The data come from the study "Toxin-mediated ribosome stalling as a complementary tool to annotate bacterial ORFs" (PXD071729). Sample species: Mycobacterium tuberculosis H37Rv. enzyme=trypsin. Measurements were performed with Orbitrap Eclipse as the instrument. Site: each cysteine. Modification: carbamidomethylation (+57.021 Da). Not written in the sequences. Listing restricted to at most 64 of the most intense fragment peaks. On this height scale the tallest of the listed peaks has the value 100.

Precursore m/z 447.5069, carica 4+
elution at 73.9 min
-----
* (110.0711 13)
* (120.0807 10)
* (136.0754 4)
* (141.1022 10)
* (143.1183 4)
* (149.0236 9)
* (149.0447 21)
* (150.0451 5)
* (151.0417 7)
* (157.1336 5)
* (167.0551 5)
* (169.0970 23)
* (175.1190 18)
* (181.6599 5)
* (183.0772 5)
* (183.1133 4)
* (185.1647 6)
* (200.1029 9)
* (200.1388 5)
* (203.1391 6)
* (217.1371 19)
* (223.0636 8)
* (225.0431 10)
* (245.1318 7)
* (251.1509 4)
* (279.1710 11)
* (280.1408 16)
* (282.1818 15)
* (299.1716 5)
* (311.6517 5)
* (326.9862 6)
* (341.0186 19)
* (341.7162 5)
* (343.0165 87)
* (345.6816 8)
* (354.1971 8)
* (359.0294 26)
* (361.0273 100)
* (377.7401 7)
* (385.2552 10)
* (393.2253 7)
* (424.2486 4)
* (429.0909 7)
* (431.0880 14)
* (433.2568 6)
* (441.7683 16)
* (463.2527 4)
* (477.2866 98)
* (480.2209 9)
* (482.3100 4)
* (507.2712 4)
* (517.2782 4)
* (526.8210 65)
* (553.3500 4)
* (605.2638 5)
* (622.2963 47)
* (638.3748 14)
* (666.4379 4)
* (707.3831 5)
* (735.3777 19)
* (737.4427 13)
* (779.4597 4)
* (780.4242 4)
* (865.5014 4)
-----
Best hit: AAHLNDLVAQVNRPLR, probability 0.99
Modifications: none
Molecular formula: C77H131N27O22
Theoretical neutral mass: 1785.9962 Da
Intensity explained: 45%
Cleavages seen: 10 of 15
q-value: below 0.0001
Protein match: Conserved protein (Rv0530, O06396)
Position in protein: 133-148
Species: Mycobacterium tuberculosis
Order not shown by the fragments: A1-H3, V11-R13, P14-L15
Ions assigned:
mz,ion
110.0711,immonium H
175.1190,y1
200.1029,int. AQ
245.1318,b5-H2O 2+
251.1509,int. HL
280.1408,b3
299.1716,int. VAQ
311.6517,b6 2+
377.7401,y6 2+
385.2552,y3
393.2253,b4
433.2568,y7-NH3 2+
441.7683,y7 2+
477.2866,y8 2+
480.2209,int. HLND
507.2712,b5
517.2782,b10 2+
526.8210,y9 2+
605.2638,b6-NH3
622.2963,b6
638.3748,y5-NH3
707.3831,a7
735.3777,b7
737.4427,y6-NH3
865.5014,y7-NH3